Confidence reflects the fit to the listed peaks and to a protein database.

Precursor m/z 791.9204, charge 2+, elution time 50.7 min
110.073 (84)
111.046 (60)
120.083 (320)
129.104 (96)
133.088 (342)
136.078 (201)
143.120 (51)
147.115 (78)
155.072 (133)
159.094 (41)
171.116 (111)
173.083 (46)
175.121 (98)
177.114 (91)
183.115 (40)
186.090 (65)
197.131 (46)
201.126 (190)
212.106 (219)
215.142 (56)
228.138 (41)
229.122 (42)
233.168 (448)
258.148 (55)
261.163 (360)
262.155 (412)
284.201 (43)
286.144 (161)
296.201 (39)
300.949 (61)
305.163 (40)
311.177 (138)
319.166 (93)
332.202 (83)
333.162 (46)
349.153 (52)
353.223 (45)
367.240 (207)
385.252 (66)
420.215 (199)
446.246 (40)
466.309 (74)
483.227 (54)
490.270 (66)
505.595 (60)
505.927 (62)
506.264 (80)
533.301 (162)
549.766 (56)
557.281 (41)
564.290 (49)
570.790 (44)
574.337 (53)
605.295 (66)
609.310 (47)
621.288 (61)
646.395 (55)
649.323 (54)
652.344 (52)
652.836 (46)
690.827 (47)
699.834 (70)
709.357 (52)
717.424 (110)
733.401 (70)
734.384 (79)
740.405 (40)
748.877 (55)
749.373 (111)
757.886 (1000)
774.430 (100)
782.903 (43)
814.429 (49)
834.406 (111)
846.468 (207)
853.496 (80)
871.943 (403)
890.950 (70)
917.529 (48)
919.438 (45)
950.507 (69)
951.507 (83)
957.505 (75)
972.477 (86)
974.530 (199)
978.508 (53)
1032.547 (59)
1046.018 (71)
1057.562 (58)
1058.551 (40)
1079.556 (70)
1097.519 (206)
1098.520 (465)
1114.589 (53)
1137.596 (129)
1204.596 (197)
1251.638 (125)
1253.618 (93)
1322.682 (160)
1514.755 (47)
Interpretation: LFANYQEAIITGDK
ID confidence: 99%
Other contenders: nothing close
Chemical formula: C72H111N17O23
Explained intensity: 30%
Backbone bonds with an ion: 10 of 13
Measured neutral mass: 1581.826 Da
Fragment ions: 120.083 (imm(F)) | 129.104 (y1-H2O) | 136.078 (imm(Y)) | 147.115 (y1) | 233.168 (a2) | 261.163 (b2) | 319.166 (y3) | 332.202 (b3) | 333.162 (int(FAN)) | 349.153 (int(ANY)) | 385.252 (int(IITG)) | 420.215 (y4) | 446.246 (b4) | 533.301 (y5) | 609.310 (b5) | 652.836 (y12-H2O^2) | 717.424 (y7) | 846.468 (y8) | 919.438 (b8-H2O) | 957.505 (y9-NH3) | 974.530 (y9) | 1137.596 (y10) | 1251.638 (y11) | 1322.682 (y12)

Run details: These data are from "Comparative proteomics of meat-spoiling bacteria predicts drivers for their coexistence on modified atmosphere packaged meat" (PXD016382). Experimental condition: material: bacterial cells; medium: meat simulation medium; time: exponential growth phase. Proteolytic enzyme: trypsin. MS instrument: Q Exactive HF-X | fragmentation: HCD.